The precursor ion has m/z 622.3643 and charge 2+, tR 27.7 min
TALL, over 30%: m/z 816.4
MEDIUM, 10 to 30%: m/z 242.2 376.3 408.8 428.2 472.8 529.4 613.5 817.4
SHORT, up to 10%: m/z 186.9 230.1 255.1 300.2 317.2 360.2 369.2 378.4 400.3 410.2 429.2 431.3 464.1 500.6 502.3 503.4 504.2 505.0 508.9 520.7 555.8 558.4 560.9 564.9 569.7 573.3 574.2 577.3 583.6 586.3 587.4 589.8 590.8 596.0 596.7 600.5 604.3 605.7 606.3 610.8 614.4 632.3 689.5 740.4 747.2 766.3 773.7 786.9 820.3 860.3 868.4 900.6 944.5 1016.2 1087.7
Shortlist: {"SVLQPSQQK[+229.1629]": "confident, 99%"}
Monoisotopic mass: 1242.7135 Da; Error: +0.4 ppm; Explained intensity: 66%; Bonds covered: 6 of 8; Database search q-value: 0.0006; Source protein: Nck-associated protein 1 (NCKAP1, Q9Y2A7); Species: Homo sapiens; Precursor neutral mass: 1242.714 Da; Order taken from the database: S1-V2, P5-S6
Ions assigned: 376.3 [y1 +K[+229.1629]], 504.2 [y2 +Q], 632.3 [y3 +Q], 816.4 [y5 +PS], 408.8 [y5^2+], 944.5 [y6 +Q], 472.8 [y6^2+], 529.4 [y7^2+ +L], 300.2 [b3 +SVL], 428.2 [b4 +Q], 740.4 [b7 +PSQ], 868.4 [b8 +Q], 410.2 [b4-H2O], 613.5 [p-H2O^2+], 429.2 [b4 iso1], 817.4 [y5 iso1]

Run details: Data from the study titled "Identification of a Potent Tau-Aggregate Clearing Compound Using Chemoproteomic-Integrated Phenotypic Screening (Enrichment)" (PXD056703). Species sampled: Homo sapiens. Chemoproteomic target identification for a tau-aggregate clearing compound: SH-SY5Y cells were treated with photoaffinity/alkyne probe compounds with or without excess competitor compound, and probe-labelled proteins were enriched and quantified by TMT multiplexing. The study aims to find the protein targets (e.g. ER thioredoxin-domain proteins) that mediate tau aggregate clearance. The sample: strain: SH-SY5Y; material: cell lysate; extract: streptavidin enrichment of probe-labelled proteins. Proteins were subjected to digestion with trypsin. Instrument: Orbitrap Fusion Lumos (fragmentation by CID). Fragment tolerance: 0.5 m/z.